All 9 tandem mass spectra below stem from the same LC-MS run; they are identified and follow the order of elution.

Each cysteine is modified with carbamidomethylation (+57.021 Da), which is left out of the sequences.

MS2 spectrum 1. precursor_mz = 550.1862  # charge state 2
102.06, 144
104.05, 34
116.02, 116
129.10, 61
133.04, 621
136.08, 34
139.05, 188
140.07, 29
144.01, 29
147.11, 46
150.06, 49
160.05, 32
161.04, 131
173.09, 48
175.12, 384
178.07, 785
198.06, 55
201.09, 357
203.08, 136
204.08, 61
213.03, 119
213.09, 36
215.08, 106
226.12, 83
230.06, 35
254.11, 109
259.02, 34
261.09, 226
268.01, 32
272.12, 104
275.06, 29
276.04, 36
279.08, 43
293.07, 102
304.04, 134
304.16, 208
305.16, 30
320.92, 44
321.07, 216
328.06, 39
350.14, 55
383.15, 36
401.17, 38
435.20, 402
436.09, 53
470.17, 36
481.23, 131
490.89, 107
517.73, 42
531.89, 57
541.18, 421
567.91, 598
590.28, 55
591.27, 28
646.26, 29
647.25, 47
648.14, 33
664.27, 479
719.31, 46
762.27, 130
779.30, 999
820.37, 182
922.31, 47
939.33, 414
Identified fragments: 175.12 [y1 +R], 304.16 [y2 +E], 435.20 [y3 +M], 664.27 [y5 +ND], 779.30 [y6 +D], 939.33 [y7 +C], 470.17 [y7^2], 321.07 [b2 +CC], 436.09 [b3 +D], 646.26 [y5-H2O], 647.25 [y5-NH3], 762.27 [y6-NH3], 922.31 [y7-NH3], 648.14 [b5-NH3], 133.04 [a1], 293.07 [a2], 541.18 [precursor-H2O^2], 261.09 [internal-ME], 102.06 [Imm-E], 104.05 [Imm-M]
Suggested sequence: CCDNDMER (confident, 99%)
Modified residues: only the fixed ones
Formula: C38H62N14O18S3
Precursor mass error: +4.5 ppm
Cleavages seen: 6 of 7
Species: Homo sapiens

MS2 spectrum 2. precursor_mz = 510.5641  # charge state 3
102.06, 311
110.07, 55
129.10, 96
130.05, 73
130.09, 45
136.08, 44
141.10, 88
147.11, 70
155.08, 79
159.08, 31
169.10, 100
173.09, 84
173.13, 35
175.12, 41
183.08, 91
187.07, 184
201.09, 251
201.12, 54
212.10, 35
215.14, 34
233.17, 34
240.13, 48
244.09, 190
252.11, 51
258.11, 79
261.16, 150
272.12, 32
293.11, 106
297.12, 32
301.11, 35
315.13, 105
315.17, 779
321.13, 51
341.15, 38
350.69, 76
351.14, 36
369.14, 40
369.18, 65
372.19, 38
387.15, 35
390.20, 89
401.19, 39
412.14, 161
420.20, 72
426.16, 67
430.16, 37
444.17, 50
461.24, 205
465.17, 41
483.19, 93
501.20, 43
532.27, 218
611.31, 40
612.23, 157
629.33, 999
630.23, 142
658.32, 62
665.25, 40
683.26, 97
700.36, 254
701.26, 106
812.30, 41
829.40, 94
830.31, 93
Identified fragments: 147.11 [y1 +K], 261.16 [y3 +GG], 390.20 [y4 +E], 461.24 [y5 +A], 532.27 [y6 +A], 629.33 [y7 +P], 315.17 [y7^2], 700.36 [y8 +A], 350.69 [y8^2], 829.40 [y9 +E], 201.09 [b2 +EA], 258.11 [b3 +G], 387.15 [b4 +E], 444.17 [b5 +G], 501.20 [b6 +G], 630.23 [b7 +E], 129.10 [y1-H2O], 130.09 [y1-NH3], 372.19 [y4-H2O], 611.31 [y7-H2O], 183.08 [b2-H2O], 369.14 [b4-H2O], 426.16 [b5-H2O], 483.19 [b6-H2O], 612.23 [b7-H2O], 683.26 [b8-H2O], 812.30 [b9-H2O], 102.06 [a1], 173.09 [a2], 141.10 [internal-AP-CO], 159.08 [internal-GE-CO], 169.10 [internal-AP], 187.07 [internal-GE], 240.13 [internal-APA], 244.09 [internal-GEG], 272.12 [internal-AEA], 301.11 [internal-GEGG], 315.13 [internal-AGEG], 369.18 [internal-AEAP]
Suggested sequence: EAGEGGEAEAPAAEGGK (confident, 99%)
Modified residues: none
Formula: C61H96N18O28
Precursor mass error: +4.1 ppm
Cleavages seen: 14 of 16
Species: Homo sapiens

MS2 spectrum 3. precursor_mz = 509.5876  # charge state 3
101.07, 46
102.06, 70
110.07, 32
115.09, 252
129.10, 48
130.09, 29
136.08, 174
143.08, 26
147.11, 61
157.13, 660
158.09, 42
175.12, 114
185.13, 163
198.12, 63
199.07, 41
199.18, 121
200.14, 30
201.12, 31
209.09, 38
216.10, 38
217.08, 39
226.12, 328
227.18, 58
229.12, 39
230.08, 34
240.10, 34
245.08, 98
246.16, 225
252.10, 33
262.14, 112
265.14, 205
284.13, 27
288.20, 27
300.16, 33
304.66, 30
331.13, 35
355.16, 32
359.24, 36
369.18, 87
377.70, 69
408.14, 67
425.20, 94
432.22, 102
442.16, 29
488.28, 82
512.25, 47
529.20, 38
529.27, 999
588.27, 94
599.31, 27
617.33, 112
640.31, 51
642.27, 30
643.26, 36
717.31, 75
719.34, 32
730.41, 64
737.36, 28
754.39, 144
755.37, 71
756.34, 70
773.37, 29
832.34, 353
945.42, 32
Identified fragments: 175.12 [y1 +R], 246.16 [y2 +A], 432.22 [y4 +GE], 529.27 [y5 +P], 265.14 [y5^2], 754.39 [y7 +PQ], 377.70 [y7^2], 227.18 [b2 +IL], 773.37 [b7], 158.09 [y1-NH3], 512.25 [y5-NH3], 640.31 [y6-NH3], 737.36 [y7-NH3], 369.18 [y7-NH3^2], 642.27 [y12-NH3^2], 756.34 [b7-NH3], 199.18 [a2], 284.13 [internal-PGE], 331.13 [internal-DNT], 355.16 [internal-EPQ], 101.07 [Imm-Q], 102.06 [Imm-E]
Suggested sequence: ILDNTSEPQPGEAR (fairly confident, 90%)
Modified residues: none
Formula: C63H103N19O25
Precursor mass error: +2.4 ppm
Cleavages seen: 6 of 13
Species: Homo sapiens

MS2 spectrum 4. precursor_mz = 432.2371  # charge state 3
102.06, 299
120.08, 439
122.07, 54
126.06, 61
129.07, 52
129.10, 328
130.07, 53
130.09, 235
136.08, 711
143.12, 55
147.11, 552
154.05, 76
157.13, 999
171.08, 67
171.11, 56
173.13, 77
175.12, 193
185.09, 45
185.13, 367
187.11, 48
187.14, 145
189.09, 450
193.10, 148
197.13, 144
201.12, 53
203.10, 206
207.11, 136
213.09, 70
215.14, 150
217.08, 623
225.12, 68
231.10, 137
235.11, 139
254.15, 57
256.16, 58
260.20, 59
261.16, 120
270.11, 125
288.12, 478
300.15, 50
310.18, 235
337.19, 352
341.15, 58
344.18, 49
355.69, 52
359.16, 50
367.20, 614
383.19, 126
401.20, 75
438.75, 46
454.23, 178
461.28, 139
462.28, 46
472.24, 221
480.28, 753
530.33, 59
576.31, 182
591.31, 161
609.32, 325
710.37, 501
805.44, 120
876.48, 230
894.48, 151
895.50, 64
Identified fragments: 147.11 [y1 +K], 310.18 [y2 +Y], 367.20 [y3 +G], 480.28 [y4 +L], 609.32 [y5 +E], 710.37 [y6 +T], 355.69 [y6^2], 894.48 [y8 +AL], 185.13 [b2 +AL], 401.20 [b4 +SE], 472.24 [b5 +A], 129.10 [y1-H2O], 130.09 [y1-NH3], 591.31 [y5-H2O], 805.44 [y7-H2O], 876.48 [y8-H2O], 438.75 [y8-H2O^2], 254.15 [b3-H2O], 383.19 [b4-H2O], 454.23 [b5-H2O], 157.13 [a2], 143.12 [internal-LG-CO], 171.11 [internal-LG], 173.13 [internal-LS-CO], 187.14 [internal-LT-CO], 189.09 [internal-SE-CO], 197.13 [internal-LT-H2O], 201.12 [internal-LS], 203.10 [internal-TE-CO], 213.09 [internal-TE-H2O], 215.14 [internal-LT], 217.08 [internal-SE], 231.10 [internal-TE], 270.11 [internal-SEA-H2O], 288.12 [internal-SEA], 300.15 [internal-ELG], 344.18 [internal-LTE], 102.06 [Imm-E], 136.08 [Imm-Y]
Suggested sequence: ALSEALTELGYK (confident, 99%)
Modified residues: none
Formula: C58H95N13O20
Precursor mass error: +6.0 ppm
Cleavages seen: 9 of 11
Species: Homo sapiens

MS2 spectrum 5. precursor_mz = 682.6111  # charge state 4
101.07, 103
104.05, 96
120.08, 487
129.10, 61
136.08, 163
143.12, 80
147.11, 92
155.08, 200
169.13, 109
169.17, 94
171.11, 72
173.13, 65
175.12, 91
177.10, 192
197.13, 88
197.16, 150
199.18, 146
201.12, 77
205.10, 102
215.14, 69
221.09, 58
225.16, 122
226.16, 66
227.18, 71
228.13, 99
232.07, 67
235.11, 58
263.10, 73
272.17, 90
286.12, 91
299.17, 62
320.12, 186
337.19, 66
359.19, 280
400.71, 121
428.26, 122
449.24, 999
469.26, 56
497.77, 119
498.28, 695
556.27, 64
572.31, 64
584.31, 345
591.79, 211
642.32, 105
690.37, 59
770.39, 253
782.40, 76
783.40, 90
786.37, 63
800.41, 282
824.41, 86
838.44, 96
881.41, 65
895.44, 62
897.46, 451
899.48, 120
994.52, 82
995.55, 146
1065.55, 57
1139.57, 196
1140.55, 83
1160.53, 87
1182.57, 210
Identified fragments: 175.12 [y1 +R], 272.17 [y2 +P], 572.31 [y5 +TQA], 800.41 [y7 +PM], 400.71 [y7^2], 897.46 [y8 +P], 449.24 [y8^2], 1182.57 [y11 +PGM], 591.79 [y11^2], 782.40 [y15^2], 171.11 [b2 +AV], 299.17 [b3 +Q], 642.32 [b8], 838.44 [b10 +PV], 994.52 [b12 +VG], 143.12 [a2], 228.13 [internal-VGA], 286.12 [internal-PGM], 101.07 [Imm-Q], 104.05 [Imm-M]
Suggested sequence: AVQGGGATPVVGAVQGPVPGMPPMTQAPR (fairly confident, 90%)
Modified residues: none
Formula: C118H195N35O35S2
Precursor mass error: +5.7 ppm
Cleavages seen: 12 of 28
Species: Homo sapiens

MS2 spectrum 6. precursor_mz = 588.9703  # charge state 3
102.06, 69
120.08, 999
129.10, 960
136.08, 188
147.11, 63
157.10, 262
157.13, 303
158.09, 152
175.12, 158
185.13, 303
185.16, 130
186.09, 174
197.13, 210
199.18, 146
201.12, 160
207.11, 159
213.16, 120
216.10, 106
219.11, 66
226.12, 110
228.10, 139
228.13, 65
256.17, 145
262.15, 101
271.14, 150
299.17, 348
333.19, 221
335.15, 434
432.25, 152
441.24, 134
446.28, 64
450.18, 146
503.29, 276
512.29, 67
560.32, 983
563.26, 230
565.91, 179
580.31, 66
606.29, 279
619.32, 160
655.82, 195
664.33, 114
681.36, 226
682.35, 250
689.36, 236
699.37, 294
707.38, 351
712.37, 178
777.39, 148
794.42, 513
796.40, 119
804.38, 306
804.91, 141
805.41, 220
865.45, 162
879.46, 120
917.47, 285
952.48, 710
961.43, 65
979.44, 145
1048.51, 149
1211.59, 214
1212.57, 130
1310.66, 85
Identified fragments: 175.12 [y1 +R], 262.15 [y2 +S], 333.19 [y3 +A], 446.28 [y4 +L], 503.29 [y5 +G], 560.32 [y6 +G], 707.38 [y7 +F], 794.42 [y8 +S], 865.45 [y9 +A], 952.48 [y10 +S], 699.37 [b6], 158.09 [y1-NH3], 777.39 [y8-NH3], 580.31 [b5-H2O], 681.36 [b6-H2O], 157.13 [internal-LA-CO], 185.13 [internal-LA], 201.12 [internal-IS], 216.10 [internal-NT], 228.13 [internal-IN], 299.17 [internal-GGLA], 102.06 [Imm-E], 120.08 [Imm-F]
Suggested sequence: QIEINTISASFGGLASR with an M+1 precursor (fairly confident, 85%)
Modified residues: none
Formula: C76H126N22O26
Cleavages seen: 11 of 16
Species: Homo sapiens
Likely co-fragmented peptide: GVNAIVYMIDAADREK, charge 3, m/z 588.97; its peaks: 147.11 [y1], 157.10 [b2], 271.14 [b3], 689.36 [y6], 804.38 [y7], 917.47 [y8], 1048.51 [y9]

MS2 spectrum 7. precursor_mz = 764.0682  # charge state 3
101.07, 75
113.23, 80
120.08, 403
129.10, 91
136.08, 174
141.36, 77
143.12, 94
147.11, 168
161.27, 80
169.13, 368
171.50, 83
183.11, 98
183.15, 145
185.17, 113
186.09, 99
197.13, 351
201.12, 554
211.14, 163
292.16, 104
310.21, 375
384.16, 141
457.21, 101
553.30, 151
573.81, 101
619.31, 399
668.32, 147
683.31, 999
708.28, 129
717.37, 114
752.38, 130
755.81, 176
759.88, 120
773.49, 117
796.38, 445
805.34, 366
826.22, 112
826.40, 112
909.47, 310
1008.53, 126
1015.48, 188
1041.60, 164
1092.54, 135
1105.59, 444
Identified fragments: 147.11 [y1 +K], 457.21 [y3 +M(+15.99)Y], 683.31 [y5 +PE], 796.38 [y6 +L], 909.47 [y7 +I], 1008.53 [y8 +V], 1105.59 [y9 +P], 553.30 [y9^2], 805.34 [b7], 1015.48 [b9 +PL], 129.10 [y1-H2O], 619.31 [y5-CH4SO], 1041.60 [y9-CH4SO], 201.12 [a2], 169.13 [internal-PV-CO], 183.15 [internal-PL-CO], 197.13 [internal-PV], 211.14 [internal-PL], 310.21 [internal-PLV], 101.07 [Imm-Q], 136.08 [Imm-Y]
Suggested sequence: EVTDTQMPLVAPVILPEM(+15.99)YK (fairly confident, 90%)
Modified residues: oxidation on M18
Formula: C103H168N22O32S2
Precursor mass error: +8.3 ppm
Cleavages seen: 9 of 19
Species: Homo sapiens

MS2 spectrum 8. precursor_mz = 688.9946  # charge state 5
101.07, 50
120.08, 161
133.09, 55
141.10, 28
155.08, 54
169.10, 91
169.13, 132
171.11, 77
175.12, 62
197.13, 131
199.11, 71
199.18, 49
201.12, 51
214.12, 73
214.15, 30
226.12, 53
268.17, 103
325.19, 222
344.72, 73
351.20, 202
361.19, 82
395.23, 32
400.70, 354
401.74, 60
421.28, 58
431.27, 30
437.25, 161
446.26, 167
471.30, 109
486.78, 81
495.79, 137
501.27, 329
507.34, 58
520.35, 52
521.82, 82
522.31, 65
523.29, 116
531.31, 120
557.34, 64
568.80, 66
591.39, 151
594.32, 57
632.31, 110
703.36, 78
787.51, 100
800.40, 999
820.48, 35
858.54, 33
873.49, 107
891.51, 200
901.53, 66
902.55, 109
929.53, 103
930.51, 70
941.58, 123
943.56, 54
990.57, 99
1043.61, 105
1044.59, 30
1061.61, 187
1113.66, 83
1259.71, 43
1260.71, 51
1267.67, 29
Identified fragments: 501.27 [y4], 632.31 [y5 +M], 800.40 [y7 +PA], 400.70 [y7^2], 1267.67 [y12], 929.53 [y18^2], 820.48 [b8], 891.51 [b9 +A], 446.26 [b9^2], 990.57 [b10 +V], 495.79 [b10^2], 1061.61 [b11 +A], 531.31 [b11^2], 1259.71 [b13 +PT], 401.74 [b8-H2O^2], 873.49 [b9-H2O], 437.25 [b9-H2O^2], 486.78 [b10-H2O^2], 1044.59 [b11-NH3], 522.31 [b11-H2O^2], 199.11 [a2], 141.10 [internal-AP-CO], 169.10 [internal-AP], 169.13 [internal-PV-CO], 171.11 [internal-AV], 197.13 [internal-PV], 201.12 [internal-TV], 226.12 [internal-QP], 268.17 [internal-PAV], 325.19 [internal-PVQ], 395.23 [internal-PTPV], 421.28 [internal-PPII], 520.35 [internal-PPIIV], 101.07 [Imm-Q], 1260.71 [b13 M+1]
Suggested sequence: EPVRAPAVAVAPTPVQPPIIVAPVATVPAMPQEK (fairly confident, 90%)
Modified residues: none
Formula: C158H262N40O43S
Precursor mass error: +2.9 ppm
Cleavages seen: 10 of 33
Species: Homo sapiens

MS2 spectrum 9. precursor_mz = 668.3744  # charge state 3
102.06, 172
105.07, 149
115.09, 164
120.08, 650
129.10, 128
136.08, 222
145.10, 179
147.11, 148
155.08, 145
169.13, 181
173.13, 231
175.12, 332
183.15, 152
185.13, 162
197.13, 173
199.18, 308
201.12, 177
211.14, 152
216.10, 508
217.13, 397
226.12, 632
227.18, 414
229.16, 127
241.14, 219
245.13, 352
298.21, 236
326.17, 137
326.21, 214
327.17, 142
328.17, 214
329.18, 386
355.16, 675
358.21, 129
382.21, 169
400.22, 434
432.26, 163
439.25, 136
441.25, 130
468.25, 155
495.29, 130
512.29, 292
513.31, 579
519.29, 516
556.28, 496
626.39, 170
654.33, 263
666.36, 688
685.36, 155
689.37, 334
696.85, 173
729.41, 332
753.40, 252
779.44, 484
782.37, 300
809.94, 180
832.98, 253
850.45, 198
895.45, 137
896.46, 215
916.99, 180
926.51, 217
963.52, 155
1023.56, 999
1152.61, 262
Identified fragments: 175.12 [y1 +R], 432.26 [y4 +GTV], 519.29 [y5 +S], 666.36 [y6 +F], 779.44 [y7 +L], 926.51 [y8 +F], 1023.56 [y9 +P], 512.29 [y9^2], 1152.61 [y10 +E], 689.37 [y12^2 +PQ], 216.10 [b2 +SQ], 329.18 [b3 +L], 400.22 [b4 +A], 513.31 [b5 +I], 626.39 [b6 +I], 358.21 [y3-NH3], 382.21 [b4-H2O], 495.29 [b5-H2O], 963.52 [b9-NH3], 173.13 [internal-TV-CO], 183.15 [internal-IP-CO], 185.13 [internal-LA], 199.18 [internal-II-CO], 201.12 [internal-TV], 211.14 [internal-IP], 217.13 [internal-PF-CO], 226.12 [internal-PQ], 227.18 [internal-II], 245.13 [internal-PF], 298.21 [internal-LAI], 355.16 [internal-PQE], 468.25 [internal-IPQE], 102.06 [Imm-E], 120.08 [Imm-F]
Suggested sequence: SQLAIIPQEPFLFSGTVR (confident, 99%)
Modified residues: none
Formula: C93H147N23O26
Precursor mass error: +6.3 ppm
Cleavages seen: 13 of 17
Species: Homo sapiens

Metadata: Taxonomy: Homo sapiens. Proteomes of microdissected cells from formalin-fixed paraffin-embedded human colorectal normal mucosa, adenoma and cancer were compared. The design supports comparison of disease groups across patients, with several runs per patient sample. The digestion used trypsin. Ions fragmented via HCD.